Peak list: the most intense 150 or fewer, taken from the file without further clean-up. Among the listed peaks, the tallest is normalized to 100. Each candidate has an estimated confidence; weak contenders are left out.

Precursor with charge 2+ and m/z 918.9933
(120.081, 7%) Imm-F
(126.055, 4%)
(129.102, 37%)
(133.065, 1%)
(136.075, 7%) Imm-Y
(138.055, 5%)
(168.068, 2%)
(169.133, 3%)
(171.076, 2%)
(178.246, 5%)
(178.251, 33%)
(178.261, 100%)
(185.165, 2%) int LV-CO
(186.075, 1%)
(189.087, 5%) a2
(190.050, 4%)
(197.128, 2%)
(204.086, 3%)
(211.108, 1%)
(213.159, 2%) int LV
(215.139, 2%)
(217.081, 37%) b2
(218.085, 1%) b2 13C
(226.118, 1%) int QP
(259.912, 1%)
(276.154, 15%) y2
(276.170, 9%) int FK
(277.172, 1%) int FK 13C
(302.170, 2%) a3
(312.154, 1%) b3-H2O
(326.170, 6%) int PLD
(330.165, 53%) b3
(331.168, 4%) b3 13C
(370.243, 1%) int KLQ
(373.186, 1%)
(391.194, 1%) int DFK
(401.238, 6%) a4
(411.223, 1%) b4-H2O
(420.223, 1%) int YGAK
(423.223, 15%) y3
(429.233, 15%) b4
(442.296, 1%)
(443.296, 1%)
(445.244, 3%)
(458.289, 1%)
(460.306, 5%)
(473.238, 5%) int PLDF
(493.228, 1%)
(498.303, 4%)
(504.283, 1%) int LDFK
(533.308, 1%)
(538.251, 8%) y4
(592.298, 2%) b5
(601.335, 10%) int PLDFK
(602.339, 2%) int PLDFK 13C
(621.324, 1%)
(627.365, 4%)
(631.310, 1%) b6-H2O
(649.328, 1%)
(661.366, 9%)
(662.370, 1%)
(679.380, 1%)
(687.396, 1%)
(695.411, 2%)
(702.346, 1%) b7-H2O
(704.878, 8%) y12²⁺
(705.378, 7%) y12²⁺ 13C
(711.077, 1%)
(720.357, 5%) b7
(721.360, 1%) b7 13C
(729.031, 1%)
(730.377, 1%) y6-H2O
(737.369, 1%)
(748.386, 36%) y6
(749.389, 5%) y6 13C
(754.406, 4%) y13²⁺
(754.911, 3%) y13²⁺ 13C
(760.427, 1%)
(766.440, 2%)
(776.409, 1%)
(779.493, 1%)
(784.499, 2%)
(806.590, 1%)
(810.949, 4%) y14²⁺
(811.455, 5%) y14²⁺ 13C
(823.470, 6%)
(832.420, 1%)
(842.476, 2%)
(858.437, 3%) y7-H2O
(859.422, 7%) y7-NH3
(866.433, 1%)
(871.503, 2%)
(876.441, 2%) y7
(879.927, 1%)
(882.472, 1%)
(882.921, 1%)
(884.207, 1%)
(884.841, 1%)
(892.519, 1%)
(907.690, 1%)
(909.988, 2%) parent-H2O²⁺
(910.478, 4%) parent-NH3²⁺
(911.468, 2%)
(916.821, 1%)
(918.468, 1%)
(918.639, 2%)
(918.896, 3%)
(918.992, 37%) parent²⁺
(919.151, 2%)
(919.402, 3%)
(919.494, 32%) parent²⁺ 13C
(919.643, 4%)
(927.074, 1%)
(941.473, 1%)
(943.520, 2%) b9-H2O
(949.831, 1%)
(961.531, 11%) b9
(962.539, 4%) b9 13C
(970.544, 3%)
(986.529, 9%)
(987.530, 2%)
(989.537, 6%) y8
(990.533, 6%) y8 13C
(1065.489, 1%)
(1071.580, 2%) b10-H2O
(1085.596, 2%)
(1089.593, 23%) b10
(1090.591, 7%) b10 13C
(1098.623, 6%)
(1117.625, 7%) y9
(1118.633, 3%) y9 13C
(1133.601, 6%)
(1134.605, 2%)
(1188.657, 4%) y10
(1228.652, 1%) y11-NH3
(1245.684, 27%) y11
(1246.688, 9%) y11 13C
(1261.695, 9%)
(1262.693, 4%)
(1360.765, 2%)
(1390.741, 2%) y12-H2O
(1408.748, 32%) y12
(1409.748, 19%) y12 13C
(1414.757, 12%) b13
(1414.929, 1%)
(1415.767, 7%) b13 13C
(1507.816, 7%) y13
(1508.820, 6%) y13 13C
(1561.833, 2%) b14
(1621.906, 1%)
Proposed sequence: SELVYGAKLQPLDFKE (almost certain)
Modifications: none; Monoisotopic mass: 1835.9669 Da; Precursor mass error: +2.8 ppm; Share of listed intensity explained: 63%; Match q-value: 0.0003; Protein's organism: Homo sapiens; Measured neutral mass: 1835.972 Da; Order not shown by the fragments: S1-E2, P11-L12, K15-E16

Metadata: Sample organism: Homo sapiens. Conditions of this sample: material: brain tumor tissue; clinical group: medulloblastoma; extract: HLA class II immunoprecipitation (Tü39 and L243). Which protease was used? None; the peptides were measured undigested. Acquired on Orbitrap Fusion Lumos with HCD.